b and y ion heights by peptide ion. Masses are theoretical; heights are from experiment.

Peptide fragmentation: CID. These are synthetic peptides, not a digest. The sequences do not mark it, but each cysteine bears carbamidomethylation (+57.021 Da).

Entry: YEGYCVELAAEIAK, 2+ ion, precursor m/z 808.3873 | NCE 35
293.113,17.1 (b2)
331.234,5.5 (y3)
350.135,15.6 (b3)
358.221,0.1 (y7^2)
460.277,12.8 (y4)
472.277,0.7 (y9^2)
513.198,8.6 (b4)
531.314,26.1 (y5)
552.292,4.8 (y10^2)
602.351,36.8 (y6)
633.824,1.4 (y11^2)
662.334,2.9 (y12^2)
673.229,6.6 (b5)
715.435,30.3 (y7)
726.856,6.4 (y13^2)
772.297,16.5 (b6)
844.477,75.4 (y8)
901.340,8.2 (b7)
943.546,54.1 (y9)
1014.424,10.9 (b8)
1085.461,13.9 (b9)
1103.577,100.0 (y10)
1156.498,9.1 (b10)
1266.640,12.8 (y11)
1285.541,8.2 (b11)
1323.661,82.0 (y12)
1398.625,7.8 (b12)
1452.704,1.5 (y13)
1469.662,5.0 (b13)

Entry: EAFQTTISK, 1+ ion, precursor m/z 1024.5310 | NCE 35
347.229,33.6 (y3)
348.155,7.2 (b3)
448.277,80.9 (y4)
476.214,26.9 (b4)
549.324,86.3 (y5)
577.262,17.8 (b5)
677.383,41.9 (y6)
678.309,39.8 (b6)
791.393,37.1 (b7)
824.451,100.0 (y7)
878.425,14.6 (b8)
895.488,46.4 (y8)

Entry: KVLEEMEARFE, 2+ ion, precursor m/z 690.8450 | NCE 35
228.171,4.8 (b2)
295.129,6.4 (y2)
326.158,0.6 (y5^2)
341.255,6.2 (b3)
430.215,1.1 (b7^2)
451.230,16.7 (y3)
456.200,1.0 (y7^2)
470.297,6.7 (b4)
522.267,49.7 (y4)
543.784,55.1 (b9^2)
577.263,1.4 (y9^2)
599.340,10.0 (b5)
617.318,42.3 (b10^2)
651.310,27.1 (y5)
730.380,10.3 (b6)
782.350,45.5 (y6)
859.423,29.0 (b7)
911.393,56.5 (y7)
930.460,10.6 (b8)
1040.435,49.5 (y8)
1086.561,8.8 (b9)
1153.519,100.0 (y9)
1233.630,1.9 (b10)
1252.588,40.7 (y10)

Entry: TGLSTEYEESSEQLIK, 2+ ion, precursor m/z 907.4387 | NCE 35
260.197,1.4 (y2)
272.160,1.5 (b3)
359.193,2.8 (b4)
373.281,8.9 (y3)
460.240,1.5 (b5)
467.248,0.3 (y8^2)
501.340,14.1 (y4)
531.769,0.1 (y9^2)
589.283,11.0 (b6)
613.301,0.9 (y10^2)
630.382,12.0 (y5)
677.822,0.8 (y11^2)
717.414,32.8 (y6)
728.346,2.4 (y12^2)
752.346,11.1 (b7)
771.862,4.3 (y13^2)
804.446,56.5 (y7)
828.404,8.4 (y14^2)
856.915,1.8 (y15^2)
881.389,13.3 (b8)
933.489,53.3 (y8)
1010.431,16.5 (b9)
1062.531,68.8 (y9)
1097.463,10.1 (b10)
1184.495,3.1 (b11)
1225.595,100.0 (y10)
1313.538,9.1 (b12)
1354.637,27.7 (y11)
1441.597,13.2 (b13)
1455.685,21.9 (y12)
1542.717,16.5 (y13)
1554.681,14.4 (b14)
1655.801,0.3 (y14)
1667.765,23.5 (b15)

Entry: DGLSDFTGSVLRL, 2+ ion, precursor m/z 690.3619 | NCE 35
286.140,8.2 (b3)
288.203,15.2 (y2)
373.172,5.6 (b4)
373.232,5.6 (y7^2)
401.287,16.8 (y3)
488.199,6.2 (b5)
500.355,11.7 (y4)
504.280,1.0 (y9^2)
547.796,2.2 (y10^2)
587.388,11.4 (y5)
604.338,4.3 (y11^2)
624.815,100.0 (b12^2)
635.267,14.4 (b6)
644.409,38.8 (y6)
736.315,15.4 (b7)
745.457,34.8 (y7)
793.336,5.1 (b8)
880.368,5.8 (b9)
892.525,20.7 (y8)
979.437,6.0 (b10)
1007.552,17.9 (y9)
1092.521,13.0 (b11)
1094.584,36.6 (y10)
1207.668,0.3 (y11)
1248.622,0.7 (b12)
1264.690,0.1 (y12)

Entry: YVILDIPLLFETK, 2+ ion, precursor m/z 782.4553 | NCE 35
248.160,1.6 (y2)
263.139,13.9 (b2)
375.723,0.4 (y6^2)
376.223,16.3 (b3)
377.203,6.3 (y3)
424.250,0.2 (y7^2)
480.792,0.1 (y8^2)
489.307,9.6 (b4)
524.271,13.1 (y4)
538.305,0.1 (y9^2)
594.847,0.3 (y10^2)
604.334,23.2 (b5)
637.356,4.7 (y5)
651.389,18.8 (y11^2)
700.924,1.2 (y12^2)
717.418,34.8 (b6)
750.440,2.0 (y6)
814.471,1.4 (b7)
847.492,100.0 (y7)
927.555,4.0 (b8)
960.576,27.6 (y8)
1040.639,9.1 (b9)
1075.603,65.9 (y9)
1187.708,7.1 (b10)
1188.688,44.3 (y10)
1301.771,33.7 (y11)
1316.750,3.8 (b11)
1400.840,0.4 (y12)
1417.798,1.0 (b12)

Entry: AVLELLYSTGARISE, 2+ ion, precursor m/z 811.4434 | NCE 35
235.092,4.9 (y2)
284.197,2.0 (b3)
348.177,11.7 (y3)
367.196,2.0 (y7^2)
413.239,5.6 (b4)
492.243,0.3 (y9^2)
504.278,26.5 (y4)
526.324,16.2 (b5)
575.315,18.4 (y5)
605.327,1.2 (y11^2)
632.336,55.1 (y6)
637.859,46.3 (b12^2)
639.408,43.5 (b6)
669.849,5.9 (y12^2)
694.401,69.5 (b13^2)
726.391,19.2 (y13^2)
733.384,100.0 (y7)
737.917,86.9 (b14^2)
802.471,41.2 (b7)
820.416,70.9 (y8)
889.503,58.8 (b8)
983.479,57.5 (y9)
990.551,29.1 (b9)
1047.572,9.1 (b10)
1096.563,17.7 (y10)
1118.609,19.9 (b11)
1209.647,8.7 (y11)
1274.710,49.7 (b12)
1338.690,2.1 (y12)
1387.794,41.2 (b13)
1451.774,0.8 (y13)
1474.826,2.3 (b14)